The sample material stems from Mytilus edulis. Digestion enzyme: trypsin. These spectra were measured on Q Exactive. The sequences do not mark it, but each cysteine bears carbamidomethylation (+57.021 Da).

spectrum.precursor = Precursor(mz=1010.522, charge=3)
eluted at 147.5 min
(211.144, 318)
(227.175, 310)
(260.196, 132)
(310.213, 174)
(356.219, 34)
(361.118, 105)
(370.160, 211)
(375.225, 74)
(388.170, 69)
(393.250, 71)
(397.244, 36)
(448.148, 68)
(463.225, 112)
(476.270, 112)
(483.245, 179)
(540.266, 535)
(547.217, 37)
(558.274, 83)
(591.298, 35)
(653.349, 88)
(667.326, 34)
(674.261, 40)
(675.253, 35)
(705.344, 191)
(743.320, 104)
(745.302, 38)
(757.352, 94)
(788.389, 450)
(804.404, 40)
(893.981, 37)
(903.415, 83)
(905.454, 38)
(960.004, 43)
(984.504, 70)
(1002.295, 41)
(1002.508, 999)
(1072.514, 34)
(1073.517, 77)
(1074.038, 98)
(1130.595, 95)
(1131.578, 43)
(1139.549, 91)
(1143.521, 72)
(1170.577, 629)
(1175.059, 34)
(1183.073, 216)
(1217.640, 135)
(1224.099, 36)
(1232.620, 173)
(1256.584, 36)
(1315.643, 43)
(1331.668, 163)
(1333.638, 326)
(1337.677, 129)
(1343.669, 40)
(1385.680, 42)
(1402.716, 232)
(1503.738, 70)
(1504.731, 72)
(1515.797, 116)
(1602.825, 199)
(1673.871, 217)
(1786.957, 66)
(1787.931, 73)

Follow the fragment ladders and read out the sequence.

Precursor neutral mass is 3028.544 Da (m/z 1010.522, charge state 3+).

y series read C-terminus first; origin at water plus a proton (19.018):
y2 260.196: +241.178 = maybe K + L/I; order not shown
y3 375.225: +115.029 = D
y4 476.270: +101.045 = T
y5 591.298: +115.028 = D
y6 705.344: +114.046 = N
y7 804.404: +99.060 = V
y8 905.454: +101.050 = T
y9 1002.508: +97.054 = P
y10 1130.595: +128.087 = K
y11 1217.640: +87.045 = S
y12 1331.668: +114.028 = N
y13 1402.716: +71.048 = A
y14 1515.797: +113.081 = L/I
y15 1602.825: +87.028 = S
y16 1673.871: +71.046 = A
y17 1786.957: +113.086 = L/I
Spacing between the final y ion and MH+: 1242.59 = a gap, not read here

Take a proton (1.007) as the start and read the b series from the N-terminus:
b2 227.175: +226.168 = possibly L/I + L/I
b3 356.219: +129.044 = E

Between the cleavages of b 356.219 and y 1786.957, by the precursor mass: 887.38 = a gap, not read here

Partial sequence: (226.168 Da)E(887.38 Da)LASLANSKPTVNDTD(241.178 Da). L is written for L/I.

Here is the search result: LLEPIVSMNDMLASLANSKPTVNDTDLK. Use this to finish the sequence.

226.168 = LL (calculated 226.168)
887.38 = PIVSMNDM (calculated 887.388)
241.178 = LK (calculated 241.179)
The whole peptide comes to 3028.546 Da, against 3028.544 measured.

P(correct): 99%
Assigned peaks:
m/z 211.144: PI internal
m/z 227.175: b2
m/z 260.196: y2
m/z 310.213: PIV internal
m/z 356.219: b3
m/z 361.118: MND internal
m/z 375.225: y3
m/z 397.244: PIVS internal
m/z 448.148: SMND internal
m/z 476.270: y4
m/z 591.298: y5
m/z 705.344: y6
m/z 804.404: y7
m/z 893.981: y17++
m/z 905.454: y8
m/z 984.504: y9-H2O
m/z 1002.508: y9
m/z 1074.038: y20++
m/z 1130.595: y10
m/z 1139.549: y21++
m/z 1183.073: y22++
m/z 1217.640: y11
m/z 1224.099: y23-NH3++
m/z 1232.620: y23++
m/z 1331.668: y12
m/z 1337.677: y25++
m/z 1385.680: b26++
m/z 1402.716: y13
m/z 1515.797: y14
m/z 1602.825: y15
m/z 1673.871: y16
m/z 1786.957: y17